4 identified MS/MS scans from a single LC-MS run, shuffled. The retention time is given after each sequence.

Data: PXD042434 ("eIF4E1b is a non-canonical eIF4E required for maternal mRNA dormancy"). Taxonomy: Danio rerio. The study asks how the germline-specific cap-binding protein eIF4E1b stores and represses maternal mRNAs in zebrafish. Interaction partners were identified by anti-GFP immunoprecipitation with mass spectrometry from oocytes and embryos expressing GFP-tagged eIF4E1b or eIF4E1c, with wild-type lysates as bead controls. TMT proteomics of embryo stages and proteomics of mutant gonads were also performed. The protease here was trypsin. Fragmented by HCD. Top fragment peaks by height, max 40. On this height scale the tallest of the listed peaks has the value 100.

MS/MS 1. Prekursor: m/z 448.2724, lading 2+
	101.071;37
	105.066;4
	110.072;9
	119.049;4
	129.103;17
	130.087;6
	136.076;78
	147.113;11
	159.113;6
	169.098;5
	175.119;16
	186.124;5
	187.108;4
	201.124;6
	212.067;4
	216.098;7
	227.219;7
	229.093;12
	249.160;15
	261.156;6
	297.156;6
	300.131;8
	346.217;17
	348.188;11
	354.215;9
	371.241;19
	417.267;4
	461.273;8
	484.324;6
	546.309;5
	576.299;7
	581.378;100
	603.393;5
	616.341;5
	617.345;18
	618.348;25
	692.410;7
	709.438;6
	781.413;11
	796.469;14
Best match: VSQPLPVR 0.99
Fragment ions:
101.071 imm. Q
159.113 a2+
169.098 b2-H2O+
175.119 y1+
187.108 b2+
297.156 b3-H2O+
354.215 y3-NH3+
371.241 y3+
484.324 y4+
581.378 y5+
692.410 y6-NH3+
709.438 y6+
796.469 y7+
tR = 33.4 min

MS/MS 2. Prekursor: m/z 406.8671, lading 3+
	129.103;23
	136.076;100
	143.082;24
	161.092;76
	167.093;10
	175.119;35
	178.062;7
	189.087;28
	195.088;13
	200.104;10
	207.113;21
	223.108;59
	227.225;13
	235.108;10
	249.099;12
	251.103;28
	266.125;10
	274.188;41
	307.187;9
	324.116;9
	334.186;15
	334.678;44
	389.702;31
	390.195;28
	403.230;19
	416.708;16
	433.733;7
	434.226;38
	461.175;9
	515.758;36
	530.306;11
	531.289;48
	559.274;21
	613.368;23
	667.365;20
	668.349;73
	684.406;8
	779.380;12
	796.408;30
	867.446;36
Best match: TSYAQHQQ(deam)VR 0.95
Fragment ions:
136.076 imm. Y
161.092 a2+
175.119 y1+
189.087 b2+
200.104 AQ internal
207.113 YA-CO internal
223.108 SY-CO internal
235.108 YA internal
251.103 SY internal
266.125 QH internal
274.188 y2+
334.678 y5++
390.195 y6-NH3++
403.230 y3+
434.226 y7++
515.758 y8++
531.289 y4+
559.274 y9++
668.349 y5+
779.380 y6-NH3+
796.408 y6+
867.446 y7+
tR = 14.4 min

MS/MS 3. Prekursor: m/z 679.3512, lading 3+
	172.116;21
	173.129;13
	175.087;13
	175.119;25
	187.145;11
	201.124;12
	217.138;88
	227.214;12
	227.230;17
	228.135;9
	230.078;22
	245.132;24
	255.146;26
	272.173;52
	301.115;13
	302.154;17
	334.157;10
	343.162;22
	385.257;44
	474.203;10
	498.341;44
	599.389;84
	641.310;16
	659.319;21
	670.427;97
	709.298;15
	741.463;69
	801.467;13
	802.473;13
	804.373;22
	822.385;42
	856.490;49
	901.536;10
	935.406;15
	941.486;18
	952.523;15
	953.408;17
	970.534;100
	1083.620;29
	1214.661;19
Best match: MIGAAGSAYMINDAATILPR 0.99
Fragment ions:
175.119 y1+
217.138 a2+
228.135 IN internal
230.078 ND internal
245.132 b2+
255.146 y2-NH3+
272.173 y2+
301.115 NDA internal
302.154 b3+
343.162 IND internal
385.257 y3+
474.203 MIND internal
498.341 y4+
599.389 y5+
641.310 b8-H2O+
659.319 b8+
670.427 y6+
741.463 y7+
804.373 b9-H2O+
822.385 b9+
856.490 y8+
935.406 b10-H2O+
952.523 y9-H2O+
970.534 y9+
1083.620 y10+
1214.661 y11+
tR = 100.8 min

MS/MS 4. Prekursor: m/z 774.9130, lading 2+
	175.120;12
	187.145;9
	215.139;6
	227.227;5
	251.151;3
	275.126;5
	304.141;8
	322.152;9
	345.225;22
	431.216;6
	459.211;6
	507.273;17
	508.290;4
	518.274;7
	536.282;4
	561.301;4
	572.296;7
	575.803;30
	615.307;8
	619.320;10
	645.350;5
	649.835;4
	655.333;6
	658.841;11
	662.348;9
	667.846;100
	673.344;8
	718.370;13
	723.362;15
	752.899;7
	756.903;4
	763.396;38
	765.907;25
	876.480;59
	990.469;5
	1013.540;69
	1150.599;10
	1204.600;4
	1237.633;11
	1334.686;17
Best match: LTPSHHLTTTDVAR 0.99
Fragment ions:
175.120 y1+
187.145 a2+
215.139 b2+
251.151 HL internal
275.126 HH internal
304.141 PSH-H2O internal
322.152 PSH internal
345.225 y3+
459.211 PSHH internal
507.273 y9++
508.290 a5+
518.274 b5-H2O+
536.282 b5+
561.301 y5+
572.296 PSHHL internal
575.803 y10++
619.320 y11++
645.350 a6+
655.333 b6-H2O+
658.841 y12-H2O++
662.348 y6+
667.846 y12++
673.344 b6+
718.370 y13++
763.396 y7+
765.907 precursor-H2O++
876.480 y8+
1013.540 y9+
1150.599 y10+
1204.600 b11+
1237.633 y11+
1334.686 y12+
tR = 24.6 min